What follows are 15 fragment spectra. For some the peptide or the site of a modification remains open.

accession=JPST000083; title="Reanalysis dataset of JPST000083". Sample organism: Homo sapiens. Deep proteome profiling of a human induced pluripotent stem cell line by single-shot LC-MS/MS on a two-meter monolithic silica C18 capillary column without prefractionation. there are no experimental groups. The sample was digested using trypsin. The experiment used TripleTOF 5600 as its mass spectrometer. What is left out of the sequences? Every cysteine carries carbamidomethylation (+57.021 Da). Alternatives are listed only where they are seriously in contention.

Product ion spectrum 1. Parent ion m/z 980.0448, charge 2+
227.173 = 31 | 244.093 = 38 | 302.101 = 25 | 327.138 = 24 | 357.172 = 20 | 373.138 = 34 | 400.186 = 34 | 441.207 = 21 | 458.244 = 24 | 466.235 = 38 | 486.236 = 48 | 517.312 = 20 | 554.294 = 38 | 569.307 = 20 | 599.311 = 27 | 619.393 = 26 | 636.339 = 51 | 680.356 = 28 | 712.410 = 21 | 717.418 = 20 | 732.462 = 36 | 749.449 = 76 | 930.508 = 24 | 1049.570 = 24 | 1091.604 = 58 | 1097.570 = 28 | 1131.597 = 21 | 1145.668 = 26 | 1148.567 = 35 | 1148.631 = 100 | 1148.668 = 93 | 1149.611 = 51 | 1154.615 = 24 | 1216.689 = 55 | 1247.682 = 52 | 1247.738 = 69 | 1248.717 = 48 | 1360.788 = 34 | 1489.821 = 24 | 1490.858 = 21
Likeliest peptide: LLAGDEIVGINDIGLSGFR
Conf.: 0.90
Modifications: none | Formula: C87H143N23O28 | Monoisotopic mass: 1958.0473 Da | Precursor error: +14.2 ppm | Intensity explained: 43% | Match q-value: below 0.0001 | Species: Homo sapiens | Residues whose order the peaks leave open: A3-D5, I10-D12, G14-L15, S16-R19
Annotation: b2+ at 227.17; internal-AGD at 244.09; internal-GDE at 302.10; internal-AGDE at 373.14; internal-GIND at 400.19; y4+ at 466.24; b6+ at 599.31; y6+ at 636.34; y7+ at 749.45; y10+ at 1091.60; y11-NH3+ at 1131.60; y11+ at 1148.63; y12+ at 1247.68; y13+ at 1360.79; y14+ at 1489.82

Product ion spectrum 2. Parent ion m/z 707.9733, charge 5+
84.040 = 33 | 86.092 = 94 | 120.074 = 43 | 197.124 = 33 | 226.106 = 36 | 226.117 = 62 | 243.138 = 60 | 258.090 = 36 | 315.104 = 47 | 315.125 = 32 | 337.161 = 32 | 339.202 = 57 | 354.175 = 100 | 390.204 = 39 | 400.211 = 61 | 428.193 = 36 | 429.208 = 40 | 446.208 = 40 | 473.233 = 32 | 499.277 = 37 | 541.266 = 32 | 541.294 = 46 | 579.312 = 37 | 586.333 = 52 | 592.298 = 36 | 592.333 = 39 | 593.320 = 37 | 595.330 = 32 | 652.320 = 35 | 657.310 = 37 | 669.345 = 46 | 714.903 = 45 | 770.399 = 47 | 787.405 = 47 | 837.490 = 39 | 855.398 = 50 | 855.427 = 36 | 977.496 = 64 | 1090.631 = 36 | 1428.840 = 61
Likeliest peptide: NSPVFELLPCGIIQGEPGAQPQLITFHPSFNK
Conf.: 0.60
Annotation: y5+ at 592.30; y10-H2O++ at 593.32; y13-NH3++ at 770.40; b7+ at 787.41; y8+ at 977.50

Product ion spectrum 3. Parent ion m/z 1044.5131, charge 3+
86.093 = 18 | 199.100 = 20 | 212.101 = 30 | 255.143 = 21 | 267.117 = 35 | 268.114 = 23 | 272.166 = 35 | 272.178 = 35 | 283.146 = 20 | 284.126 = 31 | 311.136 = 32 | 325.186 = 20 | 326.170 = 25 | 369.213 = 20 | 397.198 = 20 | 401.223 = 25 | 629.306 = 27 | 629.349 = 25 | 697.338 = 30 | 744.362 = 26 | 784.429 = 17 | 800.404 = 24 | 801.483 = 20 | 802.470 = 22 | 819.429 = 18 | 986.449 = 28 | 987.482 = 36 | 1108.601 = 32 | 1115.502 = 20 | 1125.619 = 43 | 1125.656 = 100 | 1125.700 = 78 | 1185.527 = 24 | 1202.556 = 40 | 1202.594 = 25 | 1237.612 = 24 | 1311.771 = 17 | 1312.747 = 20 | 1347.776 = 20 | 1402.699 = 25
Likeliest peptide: FYLCLFSGPSTFIPEGLSENQDEVEPR
Conf.: 0.60
Annotation: y2-NH3+ at 255.14; y2+ at 272.17; a2+ at 283.15; b2+ at 311.14; b5+ at 697.34; y6+ at 744.36; y8+ at 986.45; y9+ at 1115.50

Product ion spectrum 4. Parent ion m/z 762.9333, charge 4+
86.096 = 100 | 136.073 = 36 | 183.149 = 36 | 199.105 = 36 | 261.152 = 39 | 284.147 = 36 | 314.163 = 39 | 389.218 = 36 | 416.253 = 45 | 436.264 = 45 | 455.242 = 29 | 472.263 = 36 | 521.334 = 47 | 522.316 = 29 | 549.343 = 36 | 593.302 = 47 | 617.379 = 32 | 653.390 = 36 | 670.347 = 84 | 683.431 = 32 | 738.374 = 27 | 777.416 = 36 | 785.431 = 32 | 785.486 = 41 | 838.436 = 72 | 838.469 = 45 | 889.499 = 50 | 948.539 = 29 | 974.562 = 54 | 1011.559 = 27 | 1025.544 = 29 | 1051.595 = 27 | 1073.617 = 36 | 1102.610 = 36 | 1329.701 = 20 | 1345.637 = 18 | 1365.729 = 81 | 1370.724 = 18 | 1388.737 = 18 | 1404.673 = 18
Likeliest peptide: APQPPDLGLLAYEPLGPALLLAPAPTPAER
Conf.: 0.60
Annotation: imm. L/I at 86.10; y9++ at 455.24; y6+ at 670.35; y8+ at 838.44; b11+ at 1073.62; b13+ at 1365.73

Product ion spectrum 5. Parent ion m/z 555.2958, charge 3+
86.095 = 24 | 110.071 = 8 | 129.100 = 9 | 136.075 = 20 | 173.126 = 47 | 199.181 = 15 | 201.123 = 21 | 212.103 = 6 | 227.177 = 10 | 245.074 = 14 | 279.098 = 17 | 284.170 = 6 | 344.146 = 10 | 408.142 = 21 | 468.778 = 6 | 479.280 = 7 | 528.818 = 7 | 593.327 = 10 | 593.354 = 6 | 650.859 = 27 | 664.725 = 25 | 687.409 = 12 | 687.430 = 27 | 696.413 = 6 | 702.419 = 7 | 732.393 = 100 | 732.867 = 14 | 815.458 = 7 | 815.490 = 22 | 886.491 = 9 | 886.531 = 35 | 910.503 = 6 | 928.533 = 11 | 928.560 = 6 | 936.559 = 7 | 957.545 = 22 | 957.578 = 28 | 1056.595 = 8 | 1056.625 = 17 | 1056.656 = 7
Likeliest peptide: SLYDEVAAQGEVVRK
Conf.: 0.99
Modifications: none | Formula: C72H118N20O25 | Monoisotopic mass: 1662.8577 Da | Precursor error: +4.7 ppm | Intensity explained: 55% | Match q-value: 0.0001 | Species: Homo sapiens | Residues whose order the peaks leave open: S1-L2, G10-K15
Annotation: imm. L/I at 86.10; imm. Y at 136.08; a2+ at 173.13; b2+ at 201.12; internal-YD at 279.10; internal-DEV at 344.15; internal-YDE at 408.14; y9++ at 479.28; y10++ at 528.82; y11++ at 593.33; y12++ at 650.86; y6+ at 687.41; y13++ at 732.39; y7+ at 815.46; y9+ at 957.55; y10+ at 1056.63

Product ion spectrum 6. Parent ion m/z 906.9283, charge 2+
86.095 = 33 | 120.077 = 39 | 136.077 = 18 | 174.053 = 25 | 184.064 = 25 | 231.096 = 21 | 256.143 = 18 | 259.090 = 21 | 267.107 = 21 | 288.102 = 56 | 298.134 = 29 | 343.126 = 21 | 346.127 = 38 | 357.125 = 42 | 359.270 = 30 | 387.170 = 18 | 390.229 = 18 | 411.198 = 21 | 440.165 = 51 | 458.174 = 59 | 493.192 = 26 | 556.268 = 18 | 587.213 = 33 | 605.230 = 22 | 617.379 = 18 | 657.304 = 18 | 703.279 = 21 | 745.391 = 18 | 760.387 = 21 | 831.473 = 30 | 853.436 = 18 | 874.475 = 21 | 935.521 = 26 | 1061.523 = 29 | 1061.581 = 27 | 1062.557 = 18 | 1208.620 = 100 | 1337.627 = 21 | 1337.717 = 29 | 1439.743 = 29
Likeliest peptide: (ac)-MNSTEFTEDVEEVLK
Conf.: 0.90
Modifications: acetylation on the N-terminus | Formula: C77H121N17O31S | Monoisotopic mass: 1811.8135 Da | Precursor error: +15.7 ppm | Intensity explained: 43% | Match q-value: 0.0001 | Species: Homo sapiens | Residues whose order the peaks leave open: M1-N2, S3-T4, T7-E12, V13-K15
Annotation: imm. L/I at 86.10; b2+ at 288.10; internal-TED at 346.13; b3-H2O+ at 357.13; y3+ at 359.27; b4-H2O+ at 458.17; internal-FTED at 493.19; b5-H2O+ at 587.21; b5+ at 605.23; y9+ at 1061.52; y10+ at 1208.62; y11+ at 1337.63

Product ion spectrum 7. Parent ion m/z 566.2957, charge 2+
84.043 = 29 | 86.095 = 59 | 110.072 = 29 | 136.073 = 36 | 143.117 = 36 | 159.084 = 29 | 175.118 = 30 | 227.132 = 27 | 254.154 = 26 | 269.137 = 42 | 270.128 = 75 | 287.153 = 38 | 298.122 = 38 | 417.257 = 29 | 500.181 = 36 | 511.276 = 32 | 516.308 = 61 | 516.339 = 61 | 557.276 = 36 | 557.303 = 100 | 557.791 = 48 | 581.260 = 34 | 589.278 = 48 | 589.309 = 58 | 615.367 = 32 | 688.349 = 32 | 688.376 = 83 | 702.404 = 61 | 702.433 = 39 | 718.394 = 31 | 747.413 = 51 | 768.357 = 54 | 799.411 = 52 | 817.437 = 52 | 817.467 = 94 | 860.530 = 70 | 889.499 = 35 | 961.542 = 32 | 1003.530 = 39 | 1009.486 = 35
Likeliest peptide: QWDSVVLER
Conf.: 0.99
Modifications: none | Formula: C50H78N14O16 | Monoisotopic mass: 1130.5720 Da | Precursor error: +4.3 ppm | Intensity explained: 33% | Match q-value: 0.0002 | Species: Homo sapiens | Residues whose order the peaks leave open: V6-E8
Annotation: imm. E-H2O at 84.04; imm. L/I at 86.10; y1+ at 175.12; a2+ at 287.15; b2-NH3+ at 298.12; b4-NH3+ at 500.18; y4+ at 516.31; precursor-H2O++ at 557.28; precursor-NH3++ at 557.79; y5+ at 615.37; y6+ at 702.40; y7-H2O+ at 799.41; y7+ at 817.44; y8+ at 1003.53

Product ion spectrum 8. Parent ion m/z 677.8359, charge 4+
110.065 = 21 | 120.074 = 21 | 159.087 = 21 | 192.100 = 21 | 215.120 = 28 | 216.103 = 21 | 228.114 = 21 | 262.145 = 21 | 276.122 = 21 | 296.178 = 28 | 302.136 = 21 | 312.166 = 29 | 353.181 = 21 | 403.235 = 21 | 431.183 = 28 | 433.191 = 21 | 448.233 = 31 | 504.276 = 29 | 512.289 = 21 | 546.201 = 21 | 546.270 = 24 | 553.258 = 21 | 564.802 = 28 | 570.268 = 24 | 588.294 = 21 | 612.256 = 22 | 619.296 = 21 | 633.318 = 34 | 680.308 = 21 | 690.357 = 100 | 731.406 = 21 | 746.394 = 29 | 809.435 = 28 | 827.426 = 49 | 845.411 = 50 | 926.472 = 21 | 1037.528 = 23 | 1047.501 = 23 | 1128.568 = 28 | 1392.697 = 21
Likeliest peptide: DGPYITAEEAVAVYTTTVHWLESR
Conf.: 0.90
Modifications: none | Formula: C122H182N30O40 | Monoisotopic mass: 2707.3130 Da | Precursor error: +0.6 ppm | Intensity explained: 30% | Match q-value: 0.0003 | Species: Homo sapiens | Residues whose order the peaks leave open: D1-A12, Y14-T15, L21-R24
Annotation: internal-TAE at 302.14; y4+ at 504.28; y9++ at 564.80; y5+ at 690.36; y12++ at 746.39; y6+ at 827.43; y7+ at 926.47; y9+ at 1128.57; y11+ at 1392.70

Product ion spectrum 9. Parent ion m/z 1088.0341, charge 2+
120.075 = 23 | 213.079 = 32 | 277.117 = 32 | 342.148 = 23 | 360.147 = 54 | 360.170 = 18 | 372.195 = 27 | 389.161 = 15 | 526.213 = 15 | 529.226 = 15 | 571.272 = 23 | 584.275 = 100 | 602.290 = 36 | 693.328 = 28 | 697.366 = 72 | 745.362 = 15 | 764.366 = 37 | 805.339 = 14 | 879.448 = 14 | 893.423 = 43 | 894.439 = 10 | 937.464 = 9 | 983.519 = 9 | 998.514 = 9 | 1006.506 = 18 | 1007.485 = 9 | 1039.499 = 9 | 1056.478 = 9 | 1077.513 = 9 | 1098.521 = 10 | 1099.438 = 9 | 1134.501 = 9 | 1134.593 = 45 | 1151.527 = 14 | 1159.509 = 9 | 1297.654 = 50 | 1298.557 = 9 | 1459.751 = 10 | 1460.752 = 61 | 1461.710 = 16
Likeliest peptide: (pyro)-QIFETIYYGALEASCDLAK
Conf.: 0.90
Modifications: cyclisation to pyroglutamate on the N-terminus | Formula: C99H147N21O32S | Monoisotopic mass: 2174.0242 Da | Precursor error: +13.5 ppm | Intensity explained: 39% | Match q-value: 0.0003 | Species: Homo sapiens | Residues whose order the peaks leave open: Q1-F3, E4-T5, I6-G9, L11-E12, S14-K19
Annotation: b3+ at 372.20; b5-H2O+ at 584.28; b5+ at 602.29; y6+ at 693.33; b6-H2O+ at 697.37; y7+ at 764.37; y16-H2O++ at 893.42; y9+ at 1006.51; y10+ at 1077.51; b9+ at 1098.52

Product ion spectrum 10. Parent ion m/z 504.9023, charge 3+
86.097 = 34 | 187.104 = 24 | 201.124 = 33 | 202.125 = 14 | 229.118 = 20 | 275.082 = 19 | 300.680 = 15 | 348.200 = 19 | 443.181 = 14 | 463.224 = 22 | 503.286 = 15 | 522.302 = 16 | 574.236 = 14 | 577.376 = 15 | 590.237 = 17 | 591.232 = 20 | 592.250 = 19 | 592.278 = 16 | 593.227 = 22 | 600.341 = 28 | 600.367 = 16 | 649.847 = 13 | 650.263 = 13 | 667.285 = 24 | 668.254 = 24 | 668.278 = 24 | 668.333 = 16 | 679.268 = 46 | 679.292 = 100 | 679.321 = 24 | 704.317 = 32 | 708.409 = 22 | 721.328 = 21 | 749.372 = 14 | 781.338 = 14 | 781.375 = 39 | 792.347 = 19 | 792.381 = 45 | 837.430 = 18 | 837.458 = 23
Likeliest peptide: CNVSFLLSEDGSGK
Conf.: 0.90
Modifications: only the fixed ones | Formula: C63H101N17O24S | Monoisotopic mass: 1511.6926 Da | Precursor error: -5.0 ppm | Intensity explained: 38% | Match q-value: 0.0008 | Species: Homo sapiens | Residues whose order the peaks leave open: C1-N2, V3-L6, E9-K14
Annotation: imm. L/I at 86.10; y2-NH3+ at 187.10; b2+ at 275.08; y6-H2O+ at 574.24; b5-H2O+ at 590.24; b5-NH3+ at 591.23; y6+ at 592.25; y13-NH3++ at 668.33; y7+ at 679.29; b6-NH3+ at 704.32; b6+ at 721.33; y8+ at 792.38

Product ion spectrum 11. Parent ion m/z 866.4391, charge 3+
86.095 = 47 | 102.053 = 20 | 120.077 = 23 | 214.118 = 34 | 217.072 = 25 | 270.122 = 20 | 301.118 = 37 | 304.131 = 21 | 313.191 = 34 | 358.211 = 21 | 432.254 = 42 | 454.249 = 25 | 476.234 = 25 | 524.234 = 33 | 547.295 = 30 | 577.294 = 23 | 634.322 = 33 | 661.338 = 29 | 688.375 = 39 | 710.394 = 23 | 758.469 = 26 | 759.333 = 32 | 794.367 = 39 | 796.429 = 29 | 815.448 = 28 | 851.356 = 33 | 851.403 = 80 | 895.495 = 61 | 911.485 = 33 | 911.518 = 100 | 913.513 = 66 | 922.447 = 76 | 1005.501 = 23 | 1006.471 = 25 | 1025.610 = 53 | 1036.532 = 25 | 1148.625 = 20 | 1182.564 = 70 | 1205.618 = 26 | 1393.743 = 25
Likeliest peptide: VNVIDFSPFGEPIFLAGCSDGSIR
Conf.: 0.90
Modifications: only the fixed ones | Formula: C117H177N29O36S | Monoisotopic mass: 2596.2632 Da | Precursor error: +12.4 ppm | Intensity explained: 26% | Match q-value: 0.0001 | Species: Homo sapiens | Residues whose order the peaks leave open: V1-N2, I4-F6, S7-I13, F14-A16, G17-C18, G21-R24
Annotation: imm. L/I at 86.10; b2+ at 214.12; b3+ at 313.19; y3-NH3+ at 358.21; y4+ at 432.25; y5+ at 547.30; y6+ at 634.32; b6+ at 688.38; y8+ at 851.36; y11+ at 1182.56

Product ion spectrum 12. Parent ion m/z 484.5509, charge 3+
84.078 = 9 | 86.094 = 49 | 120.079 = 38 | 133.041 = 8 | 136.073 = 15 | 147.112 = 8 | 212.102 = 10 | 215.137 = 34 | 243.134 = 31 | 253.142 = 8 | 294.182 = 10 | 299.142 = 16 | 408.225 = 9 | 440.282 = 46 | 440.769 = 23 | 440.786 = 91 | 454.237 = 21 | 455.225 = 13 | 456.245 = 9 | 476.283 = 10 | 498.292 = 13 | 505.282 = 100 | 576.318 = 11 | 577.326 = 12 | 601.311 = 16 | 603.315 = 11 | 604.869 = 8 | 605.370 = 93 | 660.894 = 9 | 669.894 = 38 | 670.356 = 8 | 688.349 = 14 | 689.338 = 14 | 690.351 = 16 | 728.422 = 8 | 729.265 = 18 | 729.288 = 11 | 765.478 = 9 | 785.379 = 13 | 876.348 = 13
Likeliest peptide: YYCQNFAPNFK
Conf.: 0.99
Modifications: only the fixed ones | Formula: C68H90N16O18S | Monoisotopic mass: 1450.6340 Da | Precursor error: -2.1 ppm | Intensity explained: 28% | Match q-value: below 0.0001 | Species: Homo sapiens | Residues whose order the peaks leave open: Y1-N5
Annotation: imm. F at 120.08; imm. Y at 136.07; y1+ at 147.11; y4++ at 253.14; y2+ at 294.18; a2+ at 299.14; y3+ at 408.23; y4+ at 505.28; y5+ at 576.32; b5+ at 729.27; b6+ at 876.35

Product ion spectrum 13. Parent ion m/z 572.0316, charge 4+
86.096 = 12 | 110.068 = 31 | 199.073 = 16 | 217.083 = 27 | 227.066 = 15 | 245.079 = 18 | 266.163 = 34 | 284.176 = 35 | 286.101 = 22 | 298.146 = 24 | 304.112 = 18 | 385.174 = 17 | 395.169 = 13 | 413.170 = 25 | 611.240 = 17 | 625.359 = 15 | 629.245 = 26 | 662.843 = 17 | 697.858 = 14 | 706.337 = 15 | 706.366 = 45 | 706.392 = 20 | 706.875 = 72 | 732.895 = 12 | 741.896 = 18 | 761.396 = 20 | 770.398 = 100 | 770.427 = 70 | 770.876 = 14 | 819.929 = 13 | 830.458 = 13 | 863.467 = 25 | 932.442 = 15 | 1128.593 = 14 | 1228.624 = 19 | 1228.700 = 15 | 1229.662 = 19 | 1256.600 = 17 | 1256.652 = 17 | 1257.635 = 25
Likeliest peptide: EDVSESVGASGQRPVFCPVHK
Conf.: 0.90
Modifications: only the fixed ones | Formula: C97H153N29O33S | Monoisotopic mass: 2284.0906 Da | Precursor error: +2.9 ppm | Intensity explained: 49% | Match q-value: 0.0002 | Species: Homo sapiens | Residues whose order the peaks leave open: E1-D2, V3-S6, G11-V19, H20-K21
Annotation: imm. H at 110.07; a2+ at 217.08; b2-H2O+ at 227.07; b2+ at 245.08; y2-H2O+ at 266.16; y2+ at 284.18; internal-SES-H2O at 286.10; internal-SES at 304.11; b4-H2O+ at 413.17; b6-H2O+ at 629.25; y11++ at 662.84; y12-NH3++ at 697.86; y12++ at 706.37; y13++ at 741.90; y14-H2O++ at 761.40; y14++ at 770.40; y15++ at 819.93

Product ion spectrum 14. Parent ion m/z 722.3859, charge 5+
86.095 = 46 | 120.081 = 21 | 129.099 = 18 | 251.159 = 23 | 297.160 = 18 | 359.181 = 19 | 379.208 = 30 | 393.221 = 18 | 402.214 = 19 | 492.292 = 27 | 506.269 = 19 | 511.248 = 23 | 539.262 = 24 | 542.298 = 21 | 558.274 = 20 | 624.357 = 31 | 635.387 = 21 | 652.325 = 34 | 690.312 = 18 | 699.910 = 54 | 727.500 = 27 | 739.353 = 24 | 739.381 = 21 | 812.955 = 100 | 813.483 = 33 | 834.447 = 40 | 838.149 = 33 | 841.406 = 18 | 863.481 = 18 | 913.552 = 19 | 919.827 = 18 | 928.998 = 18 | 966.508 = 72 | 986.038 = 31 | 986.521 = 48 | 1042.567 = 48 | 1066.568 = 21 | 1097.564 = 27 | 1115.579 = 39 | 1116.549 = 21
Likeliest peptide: IHQCISINMLADKLNMTPEEAERWIVNLIR
Conf.: 0.90
Modifications: only the fixed ones | Formula: C157H259N45O46S3 | Monoisotopic mass: 3606.8473 Da | Precursor error: +12.7 ppm | Intensity explained: 49% | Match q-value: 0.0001 | Species: Homo sapiens | Residues whose order the peaks leave open: I1-Q3, C4-I5, I7-N8, M9-K13, L14-N15, P18-E19, A21-R23, I25-R30
Annotation: imm. L/I at 86.10; b3+ at 379.21; y13+++ at 542.30; y10++ at 635.39; b5+ at 652.33; y11++ at 699.91; y6+ at 727.50; b6+ at 739.35; y13++ at 812.96; b7-H2O+ at 834.45; y14++ at 863.48; y7+ at 913.55; y15++ at 929.00; b8+ at 966.51; y17++ at 1042.57

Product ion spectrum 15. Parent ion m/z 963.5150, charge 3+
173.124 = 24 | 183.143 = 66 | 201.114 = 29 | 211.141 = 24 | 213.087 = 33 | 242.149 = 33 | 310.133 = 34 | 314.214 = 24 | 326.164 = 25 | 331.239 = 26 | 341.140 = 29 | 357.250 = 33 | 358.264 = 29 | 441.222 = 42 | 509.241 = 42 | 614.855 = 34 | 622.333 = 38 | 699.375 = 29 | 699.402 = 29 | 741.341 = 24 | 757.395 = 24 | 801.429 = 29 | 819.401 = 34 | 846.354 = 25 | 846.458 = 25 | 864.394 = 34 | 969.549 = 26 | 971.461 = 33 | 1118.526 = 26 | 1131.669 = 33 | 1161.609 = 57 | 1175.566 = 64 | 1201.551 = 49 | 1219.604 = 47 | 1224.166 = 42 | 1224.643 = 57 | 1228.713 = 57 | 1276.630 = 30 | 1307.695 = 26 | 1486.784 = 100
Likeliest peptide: SLLQPQEDDRVMFTPPDQALYLAIK
Conf.: 0.60
Annotation: y3+ at 331.24; y11++ at 614.86; y11+ at 1228.71